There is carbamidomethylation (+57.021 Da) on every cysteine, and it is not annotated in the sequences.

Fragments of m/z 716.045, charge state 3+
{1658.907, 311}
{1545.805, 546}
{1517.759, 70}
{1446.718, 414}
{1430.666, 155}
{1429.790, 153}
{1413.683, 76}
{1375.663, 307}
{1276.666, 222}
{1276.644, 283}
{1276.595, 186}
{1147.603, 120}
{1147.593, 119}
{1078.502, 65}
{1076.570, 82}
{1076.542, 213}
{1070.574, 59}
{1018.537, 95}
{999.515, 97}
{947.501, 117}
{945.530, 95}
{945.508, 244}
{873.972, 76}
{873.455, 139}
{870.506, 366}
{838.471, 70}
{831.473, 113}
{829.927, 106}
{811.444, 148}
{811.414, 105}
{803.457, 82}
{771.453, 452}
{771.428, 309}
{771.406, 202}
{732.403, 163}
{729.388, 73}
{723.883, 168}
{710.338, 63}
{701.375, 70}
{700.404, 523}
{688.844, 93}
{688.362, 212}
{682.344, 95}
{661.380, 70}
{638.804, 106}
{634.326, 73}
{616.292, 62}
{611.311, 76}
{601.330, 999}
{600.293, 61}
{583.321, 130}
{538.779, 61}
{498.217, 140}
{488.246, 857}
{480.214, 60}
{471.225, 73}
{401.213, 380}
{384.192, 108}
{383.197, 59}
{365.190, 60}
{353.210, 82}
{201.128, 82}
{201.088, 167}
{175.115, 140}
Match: VVGLTM[Oxidation]LTGGMAEVAVLSPER, strong
Molecular formula: C92H160N24O30S2
Calculated mass: 2145.1174 Da
Bond coverage: 11 of 20
Residues whose order the peaks leave open: V1-T8, P19-E20
Matched peaks: y1+ +R 175.12 | y3+ +PE 401.21 | y4+ +S 488.25 | y5+ +L 601.33 | y6+ +V 700.40 | y7+ +A 771.43 | y8+ +V 870.51 | y9+ +E 999.52 | y10+ +A 1070.57 | b8+ 831.47 | b10+ +GG 945.51 | b11+ +M 1076.54 | b12+ +A 1147.59 | b13+ +E 1276.64 | b14+ +V 1375.66 | b15+ +A 1446.72 | b16+ +V 1545.81 | b17+ +L 1658.91 | y3-H2O+ 383.20 | y3-NH3+ 384.19 | y4-NH3+ 471.23 | y5-H2O+ 583.32 | y16-H2O++ 829.93 | internal AE 201.09

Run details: Recorded for this sample: organism: Mycobacterium bovis BCG; medium: Sauton medium; extract: SDS-PAGE gel band, in-gel trypsin digest. Digestion: trypsin. Run on TripleTOF 5600.